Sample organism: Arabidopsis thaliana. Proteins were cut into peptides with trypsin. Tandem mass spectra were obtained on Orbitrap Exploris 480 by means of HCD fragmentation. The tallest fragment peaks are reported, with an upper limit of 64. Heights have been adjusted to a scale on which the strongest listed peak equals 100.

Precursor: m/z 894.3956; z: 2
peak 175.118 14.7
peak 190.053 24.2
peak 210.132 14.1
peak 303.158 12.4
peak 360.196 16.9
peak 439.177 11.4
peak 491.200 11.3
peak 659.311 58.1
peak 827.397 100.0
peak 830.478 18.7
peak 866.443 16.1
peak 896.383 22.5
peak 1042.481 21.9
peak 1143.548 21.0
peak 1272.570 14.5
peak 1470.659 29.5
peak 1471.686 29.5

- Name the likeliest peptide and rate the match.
  [+42.0106]-M[+15.9949]QPTETSQPAPSDQGR
P(correct): 0.99

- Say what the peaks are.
  175.118	y1
190.053	b1
360.196	y3
659.311	y6
827.397	y8
1042.481	y10
1143.548	y11
1272.570	y12
1470.659	y14

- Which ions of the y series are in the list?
  y1, y3, y6, y8, y10, y11, y12 and y14.

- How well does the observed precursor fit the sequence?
  By calculation the m/z is 894.3969, which means an error of -1.4 ppm.

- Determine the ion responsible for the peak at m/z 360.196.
  The peak at m/z 360.196 is y3: the last 3 residues (QGR), charge 1+.

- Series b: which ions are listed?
  b1.